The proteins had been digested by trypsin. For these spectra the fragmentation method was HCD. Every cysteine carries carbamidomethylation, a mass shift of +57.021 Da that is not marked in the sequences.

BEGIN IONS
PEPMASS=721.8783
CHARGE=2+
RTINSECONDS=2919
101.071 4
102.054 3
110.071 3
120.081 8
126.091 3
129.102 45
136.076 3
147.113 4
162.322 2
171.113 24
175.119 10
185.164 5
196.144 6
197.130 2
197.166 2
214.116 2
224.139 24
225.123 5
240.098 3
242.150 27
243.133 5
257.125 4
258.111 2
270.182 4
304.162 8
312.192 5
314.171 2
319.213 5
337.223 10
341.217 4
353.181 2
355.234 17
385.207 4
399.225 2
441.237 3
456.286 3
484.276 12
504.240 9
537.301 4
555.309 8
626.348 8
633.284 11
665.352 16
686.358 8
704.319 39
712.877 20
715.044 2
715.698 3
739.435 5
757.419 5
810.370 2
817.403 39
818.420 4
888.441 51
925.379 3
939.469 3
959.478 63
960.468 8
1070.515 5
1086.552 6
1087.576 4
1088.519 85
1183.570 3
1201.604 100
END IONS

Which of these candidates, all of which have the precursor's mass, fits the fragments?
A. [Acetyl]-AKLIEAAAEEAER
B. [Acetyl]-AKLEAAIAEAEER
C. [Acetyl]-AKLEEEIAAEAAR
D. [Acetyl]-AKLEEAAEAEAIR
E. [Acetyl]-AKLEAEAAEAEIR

Candidate B.

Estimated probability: 99%
Fragment matches: {"y1": 175.119, "y2": 304.162, "y4": 504.240, "y5": 633.284, "y6": 704.319, "y7": 817.403, "y8": 888.441, "y9": 959.478, "y10": 1088.519, "y11": 1201.604, "y12++": 665.352, "b2": 242.150, "b3": 355.234, "b4": 484.276, "b5": 555.309, "b6": 626.348, "b7": 739.435, "y10-H2O": 1070.515, "b2-H2O": 224.139, "b2-NH3": 225.123, "b3-H2O": 337.223, "b5-H2O": 537.301, "precursor-H2O++": 712.877, "internal LE": 243.133, "internal LEA": 314.171, "internal LEAA": 385.207, "immonium E": 102.054}